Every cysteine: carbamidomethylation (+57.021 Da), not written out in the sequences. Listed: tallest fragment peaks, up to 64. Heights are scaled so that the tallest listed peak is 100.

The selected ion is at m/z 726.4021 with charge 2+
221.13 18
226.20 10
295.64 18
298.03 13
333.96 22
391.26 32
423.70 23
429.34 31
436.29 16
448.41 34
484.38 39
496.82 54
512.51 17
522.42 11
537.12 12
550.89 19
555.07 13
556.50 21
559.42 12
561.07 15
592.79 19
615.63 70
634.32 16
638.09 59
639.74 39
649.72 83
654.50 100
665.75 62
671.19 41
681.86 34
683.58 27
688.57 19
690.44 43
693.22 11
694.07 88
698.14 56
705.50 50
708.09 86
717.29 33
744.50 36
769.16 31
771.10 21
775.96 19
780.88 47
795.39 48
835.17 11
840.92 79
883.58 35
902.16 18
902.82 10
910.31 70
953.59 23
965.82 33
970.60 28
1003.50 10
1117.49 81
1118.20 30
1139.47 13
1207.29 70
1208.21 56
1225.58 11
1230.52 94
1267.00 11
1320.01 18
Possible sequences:
* LIDSLDAYLGFPK | 98%
Modifications: none
Mass error: +13.0 ppm
Cleavages seen: 6 of 12
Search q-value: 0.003
Taxon: Trichococcus patagoniensis
Measured neutral mass: 1450.790 Da
Stretches of unproven order: D3-S4, A7-Y8, L9-G10, F11-K13
Marked peaks:
- y3, 391.26
- b4, 429.34
- y9^2, 512.51
- y5, 561.07
- precursor-18^2, 717.29
- y7, 795.39
- y8, 910.31
- y11, 1225.58

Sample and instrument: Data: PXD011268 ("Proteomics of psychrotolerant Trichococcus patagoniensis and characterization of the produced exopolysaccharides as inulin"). Derived from Trichococcus patagoniensis. The sample: strain: DSM 18806T; material: cells; treatment: growth at 0 °C; extract: French press lysate, in-gel tryptic digest; fraction: gel slice d. Cleaved with trypsin. Instrument and fragmentation method: LTQ Orbitrap, CID. Fragments were measured at unit resolution, so match them within 0.5 m/z.